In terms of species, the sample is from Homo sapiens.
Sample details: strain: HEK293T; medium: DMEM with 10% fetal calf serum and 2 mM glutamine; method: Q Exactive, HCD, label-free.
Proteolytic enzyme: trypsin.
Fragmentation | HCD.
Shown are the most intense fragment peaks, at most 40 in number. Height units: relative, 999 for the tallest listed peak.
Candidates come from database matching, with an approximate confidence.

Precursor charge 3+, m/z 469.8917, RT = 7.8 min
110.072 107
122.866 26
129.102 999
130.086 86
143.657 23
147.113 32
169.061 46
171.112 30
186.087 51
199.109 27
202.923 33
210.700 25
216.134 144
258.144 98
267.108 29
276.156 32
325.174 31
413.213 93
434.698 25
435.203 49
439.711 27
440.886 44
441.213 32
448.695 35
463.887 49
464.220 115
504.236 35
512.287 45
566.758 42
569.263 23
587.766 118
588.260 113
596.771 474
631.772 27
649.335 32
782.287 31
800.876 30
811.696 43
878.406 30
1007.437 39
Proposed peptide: SKGQENDHVHEK - 99%
Monoisotopic mass: 1406.6539 Da; Explained intensity: 86%; Cleavages seen: 8 of 11; Order not shown by the fragments: S1-K2, G3-Q4, N6-D7
Assignments:
129.102 → y1-H2O
596.771 → y10(2+)
216.134 → b2
587.766 → y10-H2O(2+)
464.220 → prec-NH3(3+)
588.260 → y10-NH3(2+)
110.072 → Imm-H
258.144 → y2-H2O
413.213 → y3
130.086 → y1-NH3
186.087 → internal GQ
463.887 → prec-H2O(3+)
512.287 → y4
566.758 → b10(2+)
1007.437 → y8
448.695 → b8(2+)
504.236 → y8(2+)
649.335 → y5
147.113 → y1
276.156 → y2
325.174 → y5(2+)
878.406 → y7
267.108 → internal HE
199.109 → b2-NH3
439.711 → y7(2+)